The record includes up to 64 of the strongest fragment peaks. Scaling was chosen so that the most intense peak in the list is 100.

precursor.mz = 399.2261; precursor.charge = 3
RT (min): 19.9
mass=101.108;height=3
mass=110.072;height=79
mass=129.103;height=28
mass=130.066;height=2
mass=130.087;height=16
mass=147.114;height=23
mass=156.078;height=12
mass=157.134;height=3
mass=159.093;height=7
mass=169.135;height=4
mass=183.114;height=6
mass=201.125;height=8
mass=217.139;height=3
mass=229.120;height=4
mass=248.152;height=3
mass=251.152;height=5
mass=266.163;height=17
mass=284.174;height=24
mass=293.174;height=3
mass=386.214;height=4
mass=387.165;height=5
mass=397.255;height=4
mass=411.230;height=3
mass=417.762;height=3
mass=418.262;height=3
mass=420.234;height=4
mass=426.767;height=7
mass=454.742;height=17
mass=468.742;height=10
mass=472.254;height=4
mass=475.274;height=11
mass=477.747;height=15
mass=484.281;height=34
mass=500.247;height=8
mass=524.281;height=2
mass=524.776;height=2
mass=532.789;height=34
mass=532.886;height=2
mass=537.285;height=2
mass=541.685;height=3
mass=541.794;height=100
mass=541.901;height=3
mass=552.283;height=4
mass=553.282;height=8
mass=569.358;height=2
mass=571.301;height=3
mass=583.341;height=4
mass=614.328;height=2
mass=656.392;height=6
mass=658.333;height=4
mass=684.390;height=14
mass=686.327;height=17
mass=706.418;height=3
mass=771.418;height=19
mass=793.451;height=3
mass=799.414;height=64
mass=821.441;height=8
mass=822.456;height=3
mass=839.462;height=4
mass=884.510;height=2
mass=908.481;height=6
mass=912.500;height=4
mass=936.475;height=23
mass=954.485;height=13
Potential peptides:
* LDDRIWLHK: secure, 99%
Formula: C55H86N16O14; Monoisotopic mass: 1194.6509 Da; Matched intensity: 70%; Bonds covered: 8 of 8; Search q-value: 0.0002; Protein: Glutamine amidotransferase type-2 domain-containing protein (C3Y92_20010, A0A4P6HRS6); Residues: 45-53
Explained peaks: 541.794 y8++, 110.072 imm(H), 799.414 b6+, 484.281 y7++, 532.789 y8-H2O++, 129.103 y1-H2O+, 284.174 y2+, 147.114 y1+, 771.418 a6+, 266.163 y2-H2O+, 130.087 y1-NH3+, 475.274 y7-H2O++, 201.125 a2+, 500.247 b4+, 426.767 y6++, 159.093 imm(W), 387.165 DDR internal, 251.152 LH internal, 397.255 y3+, 229.120 b2+, 583.341 y4+, 912.500 b7+, 472.254 a4+, 101.108 imm(K), 571.301 DRIW internal, 569.358 RIWL internal, 884.510 a7+

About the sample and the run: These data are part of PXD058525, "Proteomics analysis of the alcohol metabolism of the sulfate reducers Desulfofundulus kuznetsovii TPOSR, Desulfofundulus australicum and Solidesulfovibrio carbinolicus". Sample conditions: material: cells; genotype: wild type; treatment: electron donor: ethanol; dose: 20 mM; medium: sulfate basal medium with cobalt and vitamin B12; time: mid-exponential phase. Protease: trypsin. Instrument used: Orbitrap Exploris 480. Fragmentation used: HCD.